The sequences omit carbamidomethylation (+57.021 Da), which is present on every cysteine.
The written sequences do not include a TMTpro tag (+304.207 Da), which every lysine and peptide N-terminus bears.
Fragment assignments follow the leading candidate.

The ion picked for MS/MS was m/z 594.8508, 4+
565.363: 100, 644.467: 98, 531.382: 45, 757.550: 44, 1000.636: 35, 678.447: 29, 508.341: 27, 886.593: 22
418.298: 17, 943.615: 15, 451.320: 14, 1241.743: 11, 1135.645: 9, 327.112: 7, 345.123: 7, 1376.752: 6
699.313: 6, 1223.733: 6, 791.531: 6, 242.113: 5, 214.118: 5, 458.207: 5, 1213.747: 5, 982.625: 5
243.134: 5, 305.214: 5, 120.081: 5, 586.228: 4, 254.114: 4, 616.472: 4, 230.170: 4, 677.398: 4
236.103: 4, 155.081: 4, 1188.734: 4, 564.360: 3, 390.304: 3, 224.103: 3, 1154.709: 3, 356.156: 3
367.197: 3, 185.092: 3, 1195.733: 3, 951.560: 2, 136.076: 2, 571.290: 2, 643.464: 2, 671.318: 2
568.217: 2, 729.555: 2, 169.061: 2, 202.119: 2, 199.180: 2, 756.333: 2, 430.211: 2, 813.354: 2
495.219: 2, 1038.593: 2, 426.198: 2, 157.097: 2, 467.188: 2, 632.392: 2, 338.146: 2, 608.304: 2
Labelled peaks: 565.363 y3; 644.467 b3; 531.382 b2; 757.550 b4; 1000.636 b7; 678.447 y4; 508.341 y2; 886.593 b5; 418.298 b1; 943.615 b6; 451.320 y1; 1241.743 b10; 1135.645 y8; 327.112 internal PSC-H2O; 345.123 internal PSC; 1376.752 y11; 1223.733 b10-H2O; 791.531 y5; 242.113 internal PGS; 458.207 internal PSCL; 1213.747 a10; 982.625 b7-H2O; 243.134 internal LE; 305.214 cleaved tag; 586.228 internal PGSPSC; 616.472 a3; 155.081 internal GP; 390.304 a1; 224.103 internal PGS-H2O; 1154.709 b9; 185.092 internal SP; 951.560 y6; 571.290 internal PSCLL; 729.555 a4; 1038.593 y7; 426.198 internal PGSPS; 157.097 internal SP-CO
Candidate: LLLLEGGPGSPSCLLGGK, 99%
Elemental formula: C94[13C]14H184N22[15N]4O30S; Calculated mass: 2375.3743 Da; Mass error: -0.1 ppm; Share of listed intensity explained: 88%; Backbone bonds with an ion: 16 of 17; Source protein: HECT domain E3 ubiquitin protein ligase 4 (Hectd4, A0A8I5ZZM0); Protein positions: 347-364; Neutral mass: 2375.374 Da

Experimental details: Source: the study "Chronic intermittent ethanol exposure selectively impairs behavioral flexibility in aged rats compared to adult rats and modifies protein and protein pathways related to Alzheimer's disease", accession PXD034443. The sample derives from Rattus norvegicus. Digestion was done with trypsin. Recorded on Q Exactive HF.